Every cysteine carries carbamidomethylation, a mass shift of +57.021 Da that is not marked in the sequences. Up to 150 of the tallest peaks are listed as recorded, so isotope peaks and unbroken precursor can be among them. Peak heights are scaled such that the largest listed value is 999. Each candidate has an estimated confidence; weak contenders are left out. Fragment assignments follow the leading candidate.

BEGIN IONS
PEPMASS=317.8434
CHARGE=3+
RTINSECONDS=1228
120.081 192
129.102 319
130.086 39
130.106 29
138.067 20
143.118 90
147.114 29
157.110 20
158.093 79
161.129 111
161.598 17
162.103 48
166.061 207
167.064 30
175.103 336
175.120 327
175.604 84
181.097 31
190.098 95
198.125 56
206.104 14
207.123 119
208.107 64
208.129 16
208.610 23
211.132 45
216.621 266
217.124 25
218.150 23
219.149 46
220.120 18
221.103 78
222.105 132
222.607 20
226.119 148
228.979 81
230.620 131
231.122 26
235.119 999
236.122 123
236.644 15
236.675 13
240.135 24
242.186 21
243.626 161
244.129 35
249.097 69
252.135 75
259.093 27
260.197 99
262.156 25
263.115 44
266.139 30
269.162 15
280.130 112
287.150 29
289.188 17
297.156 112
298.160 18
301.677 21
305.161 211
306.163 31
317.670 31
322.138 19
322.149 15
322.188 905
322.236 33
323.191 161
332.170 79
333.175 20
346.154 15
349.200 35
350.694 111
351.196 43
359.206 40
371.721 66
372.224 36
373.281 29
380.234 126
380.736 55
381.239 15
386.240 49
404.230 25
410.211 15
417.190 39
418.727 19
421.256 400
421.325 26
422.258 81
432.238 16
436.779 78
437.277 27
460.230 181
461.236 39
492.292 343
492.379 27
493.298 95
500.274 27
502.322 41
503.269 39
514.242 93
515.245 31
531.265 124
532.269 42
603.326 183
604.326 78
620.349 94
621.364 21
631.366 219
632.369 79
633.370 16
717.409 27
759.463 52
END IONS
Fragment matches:
120.081	F immonium
157.110	y1-H2O
158.093	y1-NH3
161.598	y2^2
175.120	y1
198.125	internal-PQ-CO
207.123	a2
211.132	y3^2
222.105	b4-NH3^2
222.607	b4-NH3^2+i
226.119	internal-PQ
230.620	b4^2
231.122	b4^2+i
235.119	b2
236.122	b2+i
266.139	b5^2
297.156	internal-PQA
298.160	internal-PQA+i
305.161	y2-NH3
306.163	y2-NH3+i
322.188	y2
323.191	y2+i
332.170	b3
333.175	b3+i
350.694	y6-NH3^2
351.196	y6-NH3^2+i
359.206	y6^2
404.230	y3-NH3
421.256	y3
422.258	y3+i
432.238	a4
460.230	b4
461.236	b4+i
492.292	y4
493.298	y4+i
503.269	a5
514.242	b5-NH3
515.245	b5-NH3+i
531.265	b5
532.269	b5+i
603.326	y5-NH3
604.326	y5-NH3+i
620.349	y5
717.409	y6
Putative peptide: PHPQAVFR
Match confidence: confident, 99%
PTMs: none | Intensity explained: 60% | Bond coverage: 6 of 7 | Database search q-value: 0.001 | Neutral mass: 950.508 Da | Order not shown by the fragments: P1-H2

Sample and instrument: The sample: organism: Metallosphaera javensis; material: whole cells; treatment: none (host monoculture). For digestion, trypsin was used. Mass spectrometer: Orbitrap Exploris 480. Fragmentation method: HCD.